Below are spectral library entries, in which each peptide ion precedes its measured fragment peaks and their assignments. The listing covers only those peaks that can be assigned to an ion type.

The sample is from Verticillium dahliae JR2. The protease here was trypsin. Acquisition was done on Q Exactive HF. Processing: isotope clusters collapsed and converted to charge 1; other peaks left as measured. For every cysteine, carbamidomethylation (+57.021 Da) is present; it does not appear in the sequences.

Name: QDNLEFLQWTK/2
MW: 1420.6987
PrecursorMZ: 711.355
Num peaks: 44
101.072 29 a1+
120.081 35 immonium F
129.103 33 y1-H2O+
130.086 19 y1-NH3+
147.113 29 y1+
159.091 17 immonium W
200.139 10 int. NL-CO
214.155 23 int. LQ-CO
216.098 10 a2+
226.082 18 b2-H2O+
227.065 31 b2-NH3+
228.135 12 int. NL
230.076 4 int. DN
230.150 5 y2-H2O+
233.165 5 int. FL-CO
242.150 22 int. LQ
243.133 12 int. LE
244.093 34 b2+
248.160 36 y2+
261.160 10 int. FL
341.109 100 b3-NH3+
357.178 4 int. NLE
358.134 23 b3+
389.220 19 int. FLQ
434.241 67 y3+
453.208 5 b4-H2O+
454.194 31 b4-NH3+
518.261 5 int. EFLQ
544.286 15 y4-H2O+
545.270 25 y4-NH3+
562.299 32 y4+
582.252 12 b5-H2O+
583.238 16 b5-NH3+
638.808 5 y10-NH3++
675.387 27 y5+
702.348 44 precursor-H2O++
729.314 14 b6-H2O+
805.422 4 y6-NH3+
822.452 87 y6+
933.481 18 y7-H2O+
951.492 64 y7+
970.459 19 b8-H2O+
1064.578 4 y8+
1178.625 15 y9+
Estimated confidence: 0.99

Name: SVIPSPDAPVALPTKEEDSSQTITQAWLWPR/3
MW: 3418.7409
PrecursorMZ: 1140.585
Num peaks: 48
268.166 3 int. APV
272.172 17 y2+
284.124 7 int. PDA
298.176 1 int. IPS
300.120 1 int. SPD
300.192 6 b3+
327.202 1 int. PTK
381.250 2 int. PVAL
397.170 5 int. PSPD
458.251 15 y3+
468.208 10 int. PSPDA
480.245 3 int. PDAPV
551.283 4 int. PDAPVA
571.335 8 y4+
700.315 2 int. PTKEED
735.367 6 y12-NH3++
757.415 12 y5+
767.392 1 b8+
828.451 13 y6+
956.511 9 y7+
1057.558 27 y8+
1079.546 3 y18-H2O++
1137.069 7 y19++
1170.641 11 y9+
1229.132 1 y21++
1271.687 14 y10+
1399.740 4 y11+
1486.779 4 y12+
1573.811 13 y13+
1688.845 2 y14+
1946.933 4 y16+
2075.004 2 y17+
2255.110 3 y19-H2O+
2273.100 24 y19+
2386.206 6 y20+
2457.216 2 y21+
2458.231 5 y21+ 13C
2635.335 5 y23-H2O+
2653.350 39 y23+
2706.355 1 y24-H2O+
2724.384 20 y24+
2839.417 4 y25+
2918.443 6 y26-H2O+
2936.462 34 y26+
3023.492 11 y27+
3102.533 13 y28-H2O+
3120.545 100 y28+
3233.627 2 y29+
Estimated confidence: 0.99